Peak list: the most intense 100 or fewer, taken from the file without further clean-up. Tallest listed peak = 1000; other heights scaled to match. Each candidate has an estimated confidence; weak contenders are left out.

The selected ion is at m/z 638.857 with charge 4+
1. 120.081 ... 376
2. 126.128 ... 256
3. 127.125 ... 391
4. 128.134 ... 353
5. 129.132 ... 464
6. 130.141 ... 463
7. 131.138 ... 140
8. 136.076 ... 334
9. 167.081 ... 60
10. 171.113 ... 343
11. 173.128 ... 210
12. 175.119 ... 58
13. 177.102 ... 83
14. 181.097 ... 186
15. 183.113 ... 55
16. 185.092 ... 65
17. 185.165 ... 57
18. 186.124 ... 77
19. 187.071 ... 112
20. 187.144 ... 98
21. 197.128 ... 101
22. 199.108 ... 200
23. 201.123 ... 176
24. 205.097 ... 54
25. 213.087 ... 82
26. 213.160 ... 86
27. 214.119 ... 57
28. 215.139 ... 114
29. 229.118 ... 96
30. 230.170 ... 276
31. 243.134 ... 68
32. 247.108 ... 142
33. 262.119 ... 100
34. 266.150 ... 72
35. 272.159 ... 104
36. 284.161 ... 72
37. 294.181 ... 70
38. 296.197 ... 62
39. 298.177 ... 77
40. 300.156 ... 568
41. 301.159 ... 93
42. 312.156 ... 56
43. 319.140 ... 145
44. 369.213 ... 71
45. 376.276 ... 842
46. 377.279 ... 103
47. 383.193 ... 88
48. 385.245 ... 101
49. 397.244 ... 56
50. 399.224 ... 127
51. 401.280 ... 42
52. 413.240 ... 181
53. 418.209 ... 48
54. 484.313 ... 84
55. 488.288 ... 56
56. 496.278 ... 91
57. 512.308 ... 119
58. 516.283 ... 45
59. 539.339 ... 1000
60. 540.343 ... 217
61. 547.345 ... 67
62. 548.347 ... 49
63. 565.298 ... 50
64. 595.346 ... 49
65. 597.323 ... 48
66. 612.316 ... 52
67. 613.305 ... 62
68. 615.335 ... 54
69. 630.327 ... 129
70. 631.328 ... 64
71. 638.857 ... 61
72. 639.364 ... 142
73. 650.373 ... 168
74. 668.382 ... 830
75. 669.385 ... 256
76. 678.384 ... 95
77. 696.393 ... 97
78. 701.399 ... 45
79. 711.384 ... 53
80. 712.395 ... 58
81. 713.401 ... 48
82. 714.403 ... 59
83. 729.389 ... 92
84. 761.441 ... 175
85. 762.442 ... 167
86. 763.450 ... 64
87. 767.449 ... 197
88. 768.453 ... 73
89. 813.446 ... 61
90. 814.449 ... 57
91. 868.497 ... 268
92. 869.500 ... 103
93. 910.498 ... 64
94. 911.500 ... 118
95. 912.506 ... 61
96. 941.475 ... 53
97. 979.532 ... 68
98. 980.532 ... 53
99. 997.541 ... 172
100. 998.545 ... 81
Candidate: LGEIVTTIPTIGFNVETVEYK(tmt) [very high]
Bonds covered: 11 of 20; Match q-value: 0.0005; Measured neutral mass: 2551.399 Da
Peaks accounted for: 376.276: y1, 539.339: y2, 668.382: y3, 767.449: y4, 868.497: y5, 997.541: y6, 171.113: b2, 300.156: b3, 413.240: b4, 512.308: b5, 714.403: b7, 650.373: y3-18, 979.532: y6-18, 911.500: y14-17(2+), 595.346: b6-18, 696.393: b7-18, 272.159: a3, 385.245: a4, 484.313: a5, 638.857: p(4+), 173.128: internal-VT-28, 177.102: internal-GF-28, 181.097: internal-PT-18, 183.113: internal-VT-18, 185.165: internal-IV-28, 186.124: internal-NV-28, 187.071: internal-GE, 187.144: internal-TI-28, 197.128: internal-TI-18, 199.108: internal-PT, 201.123: internal-VT, 205.097: internal-GF, 213.160: internal-IV, 214.119: internal-NV, 215.139: internal-TI, 229.118: internal-VE, 243.134: internal-EI, 262.119: internal-FN, 319.140: internal-GFN, 369.213: internal-PTIG, 399.224: internal-GEIV, 418.209: internal-GFNV, 516.283: internal-PTIGF, 630.327: internal-PTIGFN, 120.081: imm. F, 136.076: imm. Y, 230.170: intact tag, 126.128: reporter, 127.125: reporter, 128.134: reporter, 129.132: reporter, 130.141: reporter, 131.138: reporter, 301.159: b3 isotope, 377.279: y1 isotope, 540.343: y2 isotope, 631.328: internal-PTIGFN isotope, 669.385: y3 isotope, 768.453: y4 isotope, 869.500: y5 isotope, 980.532: y6-18 isotope, 998.545: y6 isotope

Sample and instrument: Organism: Homo sapiens. The sample: strain: HEK293; material: cell lysate; treatment: anti-myc co-immunoprecipitation (PMP22 bait); extract: anti-myc immunoprecipitate; method: TMT 6-plex, MudPIT LC-MS/MS. Protease used: trypsin. Fragmentation | HCD.